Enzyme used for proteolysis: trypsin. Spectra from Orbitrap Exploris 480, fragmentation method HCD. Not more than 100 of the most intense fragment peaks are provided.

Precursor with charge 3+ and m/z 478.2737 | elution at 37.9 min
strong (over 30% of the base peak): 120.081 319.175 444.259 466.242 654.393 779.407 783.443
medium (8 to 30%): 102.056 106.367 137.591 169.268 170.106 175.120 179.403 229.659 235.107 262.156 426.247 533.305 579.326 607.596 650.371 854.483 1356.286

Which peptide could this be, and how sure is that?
{"RTVSPLEALFGSR": "99%"}

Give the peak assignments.
102.056 is E immonium; 120.081 is F immonium; 175.120 is y1; 262.156 is y2; 319.175 is y3; 426.247 is b4-H2O; 444.259 is b4; 466.242 is y4; 579.326 is y5; 650.371 is y6; 654.393 is b6; 779.407 is y7; 783.443 is b7; 854.483 is b8